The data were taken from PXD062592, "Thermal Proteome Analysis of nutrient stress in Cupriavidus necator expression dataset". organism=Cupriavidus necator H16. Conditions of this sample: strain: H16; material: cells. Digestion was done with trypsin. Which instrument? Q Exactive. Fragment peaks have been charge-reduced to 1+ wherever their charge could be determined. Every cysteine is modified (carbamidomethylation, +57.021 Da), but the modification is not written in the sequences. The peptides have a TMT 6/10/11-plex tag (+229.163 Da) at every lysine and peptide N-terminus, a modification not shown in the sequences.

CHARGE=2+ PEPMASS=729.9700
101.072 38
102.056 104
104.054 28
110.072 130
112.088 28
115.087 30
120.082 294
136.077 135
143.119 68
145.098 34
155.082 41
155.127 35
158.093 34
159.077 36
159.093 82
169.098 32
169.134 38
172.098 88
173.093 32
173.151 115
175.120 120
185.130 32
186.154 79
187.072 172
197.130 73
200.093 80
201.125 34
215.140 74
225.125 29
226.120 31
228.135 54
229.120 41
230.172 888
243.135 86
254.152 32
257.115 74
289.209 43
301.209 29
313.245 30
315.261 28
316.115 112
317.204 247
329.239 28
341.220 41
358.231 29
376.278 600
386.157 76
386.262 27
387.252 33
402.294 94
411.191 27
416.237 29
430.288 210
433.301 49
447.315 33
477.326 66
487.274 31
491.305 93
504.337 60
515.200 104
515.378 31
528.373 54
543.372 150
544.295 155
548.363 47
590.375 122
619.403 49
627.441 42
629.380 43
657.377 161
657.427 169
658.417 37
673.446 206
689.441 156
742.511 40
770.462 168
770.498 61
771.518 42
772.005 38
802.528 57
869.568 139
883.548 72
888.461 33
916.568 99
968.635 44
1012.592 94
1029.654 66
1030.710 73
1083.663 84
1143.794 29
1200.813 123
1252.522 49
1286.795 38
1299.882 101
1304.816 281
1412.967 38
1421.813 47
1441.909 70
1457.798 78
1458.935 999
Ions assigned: 376.28 (y1 +K) | 491.31 (y2 +D) | 590.38 (y3 +V) | 689.44 (y4 +V) | 802.53 (y5 +I) | 916.57 (y6 +N) | 1029.65 (y7 +L) | 317.20 (b1 +S) | 430.29 (b2 +I) | 543.37 (b3 +L) | 770.50 (b5 +NI) | 869.57 (b6 +V) | 968.64 (b7 +V) | 1083.66 (b8 +D) | 289.21 (a1) | 402.29 (a2) | 515.38 (a3) | 1458.94 (precursor) | 341.22 (ILN internal) | 230.17 (cleaved tag)
Matches:
  SILNIVVDK (0.99)
Chemical formula: C61[13C]8H121N13[15N]2O18
Monoisotopic mass: 1457.9223 Da
Mass error: +2.1 ppm
Explained intensity: 43%
Precursor neutral mass: 1457.925 Da